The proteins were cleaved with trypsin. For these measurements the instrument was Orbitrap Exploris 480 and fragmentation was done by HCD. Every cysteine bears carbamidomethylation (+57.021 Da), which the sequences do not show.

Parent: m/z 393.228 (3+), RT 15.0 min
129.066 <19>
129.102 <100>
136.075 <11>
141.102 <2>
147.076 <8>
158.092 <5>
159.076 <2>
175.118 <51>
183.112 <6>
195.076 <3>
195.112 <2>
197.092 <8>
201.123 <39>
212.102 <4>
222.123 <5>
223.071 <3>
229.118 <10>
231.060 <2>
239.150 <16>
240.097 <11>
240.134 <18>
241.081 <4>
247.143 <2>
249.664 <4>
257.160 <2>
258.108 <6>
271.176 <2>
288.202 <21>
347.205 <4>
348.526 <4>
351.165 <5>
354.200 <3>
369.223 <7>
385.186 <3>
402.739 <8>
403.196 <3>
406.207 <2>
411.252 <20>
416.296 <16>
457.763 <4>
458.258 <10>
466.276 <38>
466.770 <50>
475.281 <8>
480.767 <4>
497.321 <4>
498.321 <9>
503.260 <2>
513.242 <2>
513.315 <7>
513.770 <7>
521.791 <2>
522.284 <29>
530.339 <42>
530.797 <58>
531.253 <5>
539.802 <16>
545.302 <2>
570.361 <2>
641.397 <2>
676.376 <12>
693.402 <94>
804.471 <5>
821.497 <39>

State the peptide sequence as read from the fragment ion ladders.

At charge 3+, a precursor m/z of 393.228 gives a neutral mass of 1176.662 Da.

y series, reading in from the C-terminus, initial value water plus a proton (19.018):
y1 175.118: +156.100 = R
y2 288.202: +113.084 = L/I
y3 416.296: +128.094 = K
y4 530.339: +114.043 = N
y5 693.402: +163.063 = Y
y6 821.497: +128.095 = K
From the final y ion to the whole peptide (MH+): 356.17 = unidentified residues

Partial sequence: (356.17 Da)KYNKLR. Any L could be I.

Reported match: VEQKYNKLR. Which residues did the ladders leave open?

VEQ weighs 356.170, for the gap of 356.17.
The peptide's calculated mass is 1176.662 Da.

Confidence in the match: firm
Fragment assignments:
* 175.118 = y1
* 288.202 = y2
* 416.296 = y3
* 530.339 = y4
* 693.402 = y5
* 347.205 = y5++
* 821.497 = y6
* 411.252 = y6++
* 475.281 = y7++
* 539.802 = y8++
* 229.118 = b2
* 158.092 = y1-NH3
* 271.176 = y2-NH3
* 513.315 = y4-NH3
* 257.160 = y4-NH3++
* 676.376 = y5-NH3
* 804.471 = y6-NH3
* 402.739 = y6-NH3++
* 466.770 = y7-NH3++
* 530.797 = y8-H2O++
* 201.123 = a2
* 240.097 = EQ-H2O internal
* 258.108 = EQ internal
* 406.207 = KYN internal
* 136.075 = immonium Y